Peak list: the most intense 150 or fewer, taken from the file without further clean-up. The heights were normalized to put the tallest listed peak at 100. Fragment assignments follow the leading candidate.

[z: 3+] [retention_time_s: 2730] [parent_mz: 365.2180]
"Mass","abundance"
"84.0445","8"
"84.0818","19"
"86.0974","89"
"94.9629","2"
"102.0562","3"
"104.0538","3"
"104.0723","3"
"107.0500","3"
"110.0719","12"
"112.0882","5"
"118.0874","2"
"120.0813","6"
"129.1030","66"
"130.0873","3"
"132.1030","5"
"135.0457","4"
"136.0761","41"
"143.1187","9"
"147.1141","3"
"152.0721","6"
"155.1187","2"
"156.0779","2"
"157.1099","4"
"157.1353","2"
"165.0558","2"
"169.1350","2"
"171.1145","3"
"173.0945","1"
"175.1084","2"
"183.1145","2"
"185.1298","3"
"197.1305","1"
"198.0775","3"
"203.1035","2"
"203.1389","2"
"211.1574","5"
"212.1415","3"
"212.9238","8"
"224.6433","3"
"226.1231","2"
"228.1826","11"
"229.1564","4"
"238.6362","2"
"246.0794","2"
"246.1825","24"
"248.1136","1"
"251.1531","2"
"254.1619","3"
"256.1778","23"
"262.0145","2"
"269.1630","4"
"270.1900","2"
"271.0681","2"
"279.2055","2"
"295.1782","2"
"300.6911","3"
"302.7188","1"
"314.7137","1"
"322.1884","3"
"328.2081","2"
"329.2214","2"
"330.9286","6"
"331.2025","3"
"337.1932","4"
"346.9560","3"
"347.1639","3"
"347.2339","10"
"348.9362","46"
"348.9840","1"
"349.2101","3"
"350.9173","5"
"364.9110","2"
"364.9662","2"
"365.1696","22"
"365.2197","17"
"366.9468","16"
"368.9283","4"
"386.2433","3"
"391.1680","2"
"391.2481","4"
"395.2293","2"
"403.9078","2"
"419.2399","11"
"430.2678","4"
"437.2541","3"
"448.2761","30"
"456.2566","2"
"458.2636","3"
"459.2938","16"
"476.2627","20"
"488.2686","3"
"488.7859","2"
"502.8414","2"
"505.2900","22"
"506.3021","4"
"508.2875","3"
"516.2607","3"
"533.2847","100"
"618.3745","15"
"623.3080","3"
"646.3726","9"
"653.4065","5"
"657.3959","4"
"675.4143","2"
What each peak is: 118.0874 -> y1 | 246.1825 -> y2 | 347.2339 -> y3 | 448.2761 -> y4 | 224.6433 -> y4++ | 618.3745 -> y6 | 675.4143 -> y7 | 256.1778 -> b2 | 419.2399 -> b3 | 476.2627 -> b4 | 238.6362 -> b4++ | 533.2847 -> b5 | 646.3726 -> b6 | 488.7859 -> b9++ | 229.1564 -> y2-NH3 | 329.2214 -> y3-H2O | 430.2678 -> y4-H2O | 300.6911 -> y6-H2O++ | 657.3959 -> y7-H2O | 120.0813 -> b2-NH3++ | 516.2607 -> b5-NH3 | 228.1826 -> a2 | 391.2481 -> a3 | 505.2900 -> a5 | 365.2197 -> precursor+++ | 143.1187 -> int. GL-CO | 171.1145 -> int. GL | 175.1084 -> int. TT-CO | 203.1035 -> int. TT | 331.2025 -> int. TTK | 84.0818 -> immonium K-NH3 | 86.0974 -> immonium L/I | 112.0882 -> immonium R-NH3 | 136.0761 -> immonium Y
Matches:
1) RVYGGLTTKV: 99%
Modifications: none
Monoisotopic mass: 1092.6291 Da
Precursor error: +2.8 ppm
Bonds covered: 8 of 9
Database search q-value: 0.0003
Protein: Programmed cell death 6-interacting protein (PDCD6IP, Q8WUM4)
Taxon: Homo sapiens

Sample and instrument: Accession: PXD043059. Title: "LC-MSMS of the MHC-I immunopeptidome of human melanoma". Material from Homo sapiens was analysed. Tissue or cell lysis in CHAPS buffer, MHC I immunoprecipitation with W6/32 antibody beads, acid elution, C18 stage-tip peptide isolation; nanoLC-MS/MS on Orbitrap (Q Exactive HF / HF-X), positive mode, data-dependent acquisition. Sample details: extract: MHC class I immunoprecipitated peptides. Undigested sample; no protease applied.